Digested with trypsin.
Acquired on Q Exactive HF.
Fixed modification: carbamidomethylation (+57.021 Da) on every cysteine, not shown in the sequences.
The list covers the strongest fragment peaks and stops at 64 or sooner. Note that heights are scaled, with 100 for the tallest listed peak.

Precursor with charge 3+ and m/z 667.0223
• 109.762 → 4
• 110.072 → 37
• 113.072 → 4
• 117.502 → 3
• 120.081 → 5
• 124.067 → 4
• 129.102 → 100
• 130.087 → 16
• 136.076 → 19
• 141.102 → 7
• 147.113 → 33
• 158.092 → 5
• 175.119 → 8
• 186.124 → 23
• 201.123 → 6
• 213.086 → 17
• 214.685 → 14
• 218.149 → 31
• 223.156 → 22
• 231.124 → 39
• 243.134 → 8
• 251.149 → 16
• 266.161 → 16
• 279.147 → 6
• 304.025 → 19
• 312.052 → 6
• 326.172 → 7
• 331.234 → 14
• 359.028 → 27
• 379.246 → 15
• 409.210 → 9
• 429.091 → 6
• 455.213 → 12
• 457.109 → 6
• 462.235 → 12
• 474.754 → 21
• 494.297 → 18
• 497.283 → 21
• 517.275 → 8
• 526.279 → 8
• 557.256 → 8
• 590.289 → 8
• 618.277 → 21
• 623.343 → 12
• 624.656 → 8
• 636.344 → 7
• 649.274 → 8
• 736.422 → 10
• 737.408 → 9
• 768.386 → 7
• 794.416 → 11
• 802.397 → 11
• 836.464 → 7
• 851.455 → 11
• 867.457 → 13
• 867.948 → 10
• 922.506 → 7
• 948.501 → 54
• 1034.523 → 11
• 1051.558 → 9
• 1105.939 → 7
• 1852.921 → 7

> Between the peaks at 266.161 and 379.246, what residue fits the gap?
The two peaks differ by 113.085; this matches leucine or isoleucine (L/I), residue mass 113.084.

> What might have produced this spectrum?
1. KHIQETGKEPDIEYIAK - 99%

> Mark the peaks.
129.102	y1-18
948.501	y8
110.072	imm. H
147.113	y1
218.149	y2
186.124	internal GK
223.156	internal HI-28
474.754	y8^2+
618.277	internal PDIEY
136.076	imm. Y
494.297	y4
213.086	internal PD
130.087	y1-17
251.149	internal HI
266.161	b2
379.246	b3
331.234	y3
867.457	y15^2+
455.213	internal EPDI
623.343	y5
802.397	y14-17^2+
794.416	b7
1034.523	b9-17
851.455	y7
736.422	y6
1051.558	b9
737.408	b6
517.275	b9-18^2+
243.134	internal IE
526.279	b9^2+
1852.921	b16
922.506	b8
636.344	b5
326.172	internal PDI
201.123	y2-17

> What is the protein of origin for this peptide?
RNA polymerase sigma factor SigA (rpoD, A0AAI8MLS5), residues 478 to 494.